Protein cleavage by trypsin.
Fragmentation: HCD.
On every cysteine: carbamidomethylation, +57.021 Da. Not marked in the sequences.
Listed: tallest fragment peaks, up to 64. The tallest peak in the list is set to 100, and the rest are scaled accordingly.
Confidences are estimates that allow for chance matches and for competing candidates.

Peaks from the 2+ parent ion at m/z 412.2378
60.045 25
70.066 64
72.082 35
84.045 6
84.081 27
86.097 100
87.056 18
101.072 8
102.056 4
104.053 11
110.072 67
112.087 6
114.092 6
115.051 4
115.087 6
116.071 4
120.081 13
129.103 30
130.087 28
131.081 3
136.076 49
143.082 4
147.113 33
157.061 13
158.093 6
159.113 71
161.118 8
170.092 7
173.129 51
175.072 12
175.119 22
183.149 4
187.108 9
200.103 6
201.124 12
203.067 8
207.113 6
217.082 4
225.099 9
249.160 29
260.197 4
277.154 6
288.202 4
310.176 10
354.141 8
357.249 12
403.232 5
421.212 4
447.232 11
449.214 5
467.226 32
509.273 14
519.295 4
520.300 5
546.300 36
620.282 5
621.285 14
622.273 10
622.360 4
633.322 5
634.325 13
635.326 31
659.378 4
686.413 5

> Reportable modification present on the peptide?
None.

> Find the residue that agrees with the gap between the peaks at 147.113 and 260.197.
With a residue mass of 113.084, leucine or isoleucine (L/I) matches the gap of 113.084.

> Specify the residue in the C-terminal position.
That is lysine (K).

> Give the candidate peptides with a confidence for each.
HSELPLK
Posterior probability: 0.99

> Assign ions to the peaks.
147.11 is y1, 260.20 is y2, 357.25 is y3, 686.41 is y6, 225.10 is b2, 354.14 is b3, 467.23 is b4, 129.10 is y1-H2O, 130.09 is y1-NH3, 449.21 is b4-H2O, 403.23 is precursor-H2O++, 60.05 is imm. S, 70.07 is imm. P, 84.05 is imm. E-H2O, 84.08 is imm. K-NH3, 86.10 is imm. L/I, 102.06 is imm. E, 110.07 is imm. H

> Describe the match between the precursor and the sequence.
The computed m/z is 412.2373; the error is therefore +1.3 ppm.